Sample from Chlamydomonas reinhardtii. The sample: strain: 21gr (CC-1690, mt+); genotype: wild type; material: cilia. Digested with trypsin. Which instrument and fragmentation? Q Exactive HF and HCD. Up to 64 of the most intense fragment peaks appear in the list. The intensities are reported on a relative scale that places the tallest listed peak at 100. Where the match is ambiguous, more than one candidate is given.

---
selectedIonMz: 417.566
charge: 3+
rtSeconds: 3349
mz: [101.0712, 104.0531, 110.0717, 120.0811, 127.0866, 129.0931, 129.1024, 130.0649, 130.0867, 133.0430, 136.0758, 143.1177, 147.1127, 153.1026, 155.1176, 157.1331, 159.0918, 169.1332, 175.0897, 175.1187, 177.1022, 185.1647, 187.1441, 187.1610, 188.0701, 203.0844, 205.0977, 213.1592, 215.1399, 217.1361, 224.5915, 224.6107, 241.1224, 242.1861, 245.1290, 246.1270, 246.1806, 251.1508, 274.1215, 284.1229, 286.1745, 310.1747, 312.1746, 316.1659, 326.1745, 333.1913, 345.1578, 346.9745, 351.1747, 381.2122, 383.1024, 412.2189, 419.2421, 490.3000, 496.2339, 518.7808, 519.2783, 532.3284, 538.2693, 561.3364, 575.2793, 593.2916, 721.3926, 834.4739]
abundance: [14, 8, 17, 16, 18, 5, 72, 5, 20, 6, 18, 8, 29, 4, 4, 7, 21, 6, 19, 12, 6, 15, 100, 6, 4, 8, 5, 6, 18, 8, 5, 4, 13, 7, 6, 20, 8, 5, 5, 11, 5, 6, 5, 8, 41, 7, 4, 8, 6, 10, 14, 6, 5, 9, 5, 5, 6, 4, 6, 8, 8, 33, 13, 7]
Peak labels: 104.0531 -> imm M, 129.1024 -> y1-H2O, 130.0867 -> y1-NH3, 136.0758 -> imm Y, 147.1127 -> y1, 187.1441 -> a2, 215.1399 -> b2, 284.1229 -> int(PDA), 286.1745 -> b3, 310.1747 -> y2, 316.1659 -> int(LAM), 381.2122 -> y3, 412.2189 -> int(KPDA), 496.2339 -> y4, 518.7808 -> y9^2, 519.2783 -> y9^2 M+1, 575.2793 -> y5-H2O, 593.2916 -> y5, 721.3926 -> y6, 834.4739 -> y7
Shortlist: {"TLAMIKPDAYK": "confident"}
Mods: none; Matched intensity: 48%; Bond coverage: 9 of 10; Protein: Nucleoside diphosphate kinase (CHLRE_12g558700v5, A8JGW5); Location: 94-104; Taxon: Chlamydomonas reinhardtii; Observed mass: 1249.676 Da; Order not fixed by the main ion series: T1-L2